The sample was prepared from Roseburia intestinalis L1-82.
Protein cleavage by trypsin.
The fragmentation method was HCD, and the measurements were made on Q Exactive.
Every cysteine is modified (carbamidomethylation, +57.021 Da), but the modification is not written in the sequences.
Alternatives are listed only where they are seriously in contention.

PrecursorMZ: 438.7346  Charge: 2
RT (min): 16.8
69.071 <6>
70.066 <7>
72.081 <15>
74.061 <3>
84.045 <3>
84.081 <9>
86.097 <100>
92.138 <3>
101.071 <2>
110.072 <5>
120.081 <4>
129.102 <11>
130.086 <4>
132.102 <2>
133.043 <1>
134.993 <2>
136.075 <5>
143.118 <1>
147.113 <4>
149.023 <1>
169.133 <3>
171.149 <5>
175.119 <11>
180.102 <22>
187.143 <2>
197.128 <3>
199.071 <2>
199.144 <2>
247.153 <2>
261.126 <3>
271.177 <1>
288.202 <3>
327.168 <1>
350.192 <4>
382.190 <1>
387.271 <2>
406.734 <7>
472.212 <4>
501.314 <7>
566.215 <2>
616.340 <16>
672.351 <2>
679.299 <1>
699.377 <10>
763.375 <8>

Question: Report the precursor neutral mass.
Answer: Subtract 1.00728 from the m/z and multiply the result by 2: 875.455 Da.

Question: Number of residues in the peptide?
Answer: Number of residues: 7.

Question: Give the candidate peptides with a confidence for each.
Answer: IM[Oxidation]DNVLR
Chance of being right: 0.99

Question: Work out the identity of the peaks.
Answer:
| m/z | ion |
|---|---|
| 72.081 | immonium V |
| 86.097 | immonium L/I |
| 175.119 | y1 |
| 197.128 | b2-64 |
| 261.126 | b2 |
| 271.177 | y2-17 |
| 288.202 | y2 |
| 350.192 | y6-64(2+) |
| 382.190 | y6(2+) |
| 387.271 | y3 |
| 406.734 | p-64(2+) |
| 501.314 | y4 |
| 616.340 | y5 |
| 699.377 | y6-64 |
| 763.375 | y6 |

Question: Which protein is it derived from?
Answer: Small ribosomal subunit protein bS6 (rpsF, C7G9A9), residues 81 to 87.

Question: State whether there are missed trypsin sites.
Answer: None were missed.

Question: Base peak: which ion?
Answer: m/z 86.097 = immonium L/I; the immonium ion of leucine or isoleucine.

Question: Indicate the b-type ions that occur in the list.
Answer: b2.